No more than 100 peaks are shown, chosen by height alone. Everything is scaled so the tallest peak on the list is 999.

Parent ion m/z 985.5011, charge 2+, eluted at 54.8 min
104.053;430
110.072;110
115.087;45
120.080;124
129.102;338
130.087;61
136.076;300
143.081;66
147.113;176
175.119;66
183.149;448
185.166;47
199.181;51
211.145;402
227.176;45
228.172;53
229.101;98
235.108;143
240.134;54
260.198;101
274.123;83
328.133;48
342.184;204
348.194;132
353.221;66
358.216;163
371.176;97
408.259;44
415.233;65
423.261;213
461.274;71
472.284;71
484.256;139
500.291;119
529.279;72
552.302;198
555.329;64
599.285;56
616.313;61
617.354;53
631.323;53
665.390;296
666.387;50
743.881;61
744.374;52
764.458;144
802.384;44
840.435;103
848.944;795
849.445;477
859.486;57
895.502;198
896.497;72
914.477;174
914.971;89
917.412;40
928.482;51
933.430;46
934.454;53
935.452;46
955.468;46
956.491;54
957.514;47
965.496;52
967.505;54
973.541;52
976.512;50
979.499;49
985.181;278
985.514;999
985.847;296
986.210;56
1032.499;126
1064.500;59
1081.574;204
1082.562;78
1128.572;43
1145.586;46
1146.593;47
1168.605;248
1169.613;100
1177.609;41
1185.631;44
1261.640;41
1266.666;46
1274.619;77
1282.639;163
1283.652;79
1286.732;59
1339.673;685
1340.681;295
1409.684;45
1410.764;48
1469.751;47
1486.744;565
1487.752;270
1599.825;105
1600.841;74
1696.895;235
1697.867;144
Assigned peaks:
147.11  y1
260.20  y2
423.26  y3
552.30  y4
665.39  y5
764.46  y6
895.50  y7
1081.57  y8
1168.61  y9
1282.64  y10
1339.67  y11
1486.74  y12
743.88  y12²⁺
1599.83  y13
1696.90  y14
848.94  y14²⁺
914.48  y15²⁺
143.08  b2
274.12  b3
371.18  b4
484.26  b5
631.32  b6
802.38  b8
129.10  y1-H2O
130.09  y1-NH3
840.44  y14-NH3²⁺
115.09  a2
976.51  precursor-H2O²⁺
183.15  internal PL-CO
211.15  internal PL
229.10  internal MP
342.18  internal MPL
358.22  internal PLF
415.23  internal PLFG
529.28  internal PLFGN
616.31  internal PLFGNS
104.05  imm(M)
120.08  imm(F)
136.08  imm(Y)
849.45  y14²⁺+i
914.97  y15²⁺+i
1169.61  y9+i
1283.65  y10+i
1340.68  y11+i
1487.75  y12+i
1600.84  y13+i
Top candidate: AAMPLFGNSWMVLEYLK (prob. 0.99)
Calculated monoisotopic mass: 1968.9842 Da | Error: +1.8 ppm | Explained intensity: 67% | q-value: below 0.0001 | Protein match: Tungsten containing formylmethanofuran dehydrogenase, subunit A (fwdA, Q6LXU8) | Neutral mass: 1968.988 Da | Order taken from the database: none

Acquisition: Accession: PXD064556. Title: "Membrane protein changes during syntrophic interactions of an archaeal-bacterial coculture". The study's record names Nitratidesulfovibrio vulgaris str. Hildenborough and Methanococcus maripaludis S2. Cleaved with trypsin. Mass spectrometer: Orbitrap Exploris 480. Fragmentation method: HCD.